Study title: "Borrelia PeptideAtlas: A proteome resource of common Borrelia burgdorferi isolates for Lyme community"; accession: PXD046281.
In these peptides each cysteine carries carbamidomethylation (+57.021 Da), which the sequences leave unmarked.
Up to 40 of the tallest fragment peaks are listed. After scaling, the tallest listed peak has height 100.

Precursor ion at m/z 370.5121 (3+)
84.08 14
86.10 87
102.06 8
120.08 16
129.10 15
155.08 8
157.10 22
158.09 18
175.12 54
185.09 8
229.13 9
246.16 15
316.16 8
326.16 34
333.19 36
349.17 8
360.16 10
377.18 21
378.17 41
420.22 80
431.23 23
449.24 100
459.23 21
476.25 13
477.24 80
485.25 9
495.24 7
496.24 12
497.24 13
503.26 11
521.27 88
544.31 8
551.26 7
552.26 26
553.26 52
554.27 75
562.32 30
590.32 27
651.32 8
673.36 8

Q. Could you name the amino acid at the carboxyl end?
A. Residue: arginine (R).

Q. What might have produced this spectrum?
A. SALW(+15.99)SESSAR
Conf.: very strong, 99%
Lower-ranked matches: none

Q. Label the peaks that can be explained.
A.
86.10 → Imm-L/I
102.06 → Imm-E
158.09 → y1-NH3
175.12 → y1
229.13 → y2-NH3
246.16 → y2
316.16 → y3-NH3
333.19 → y3
420.22 → y4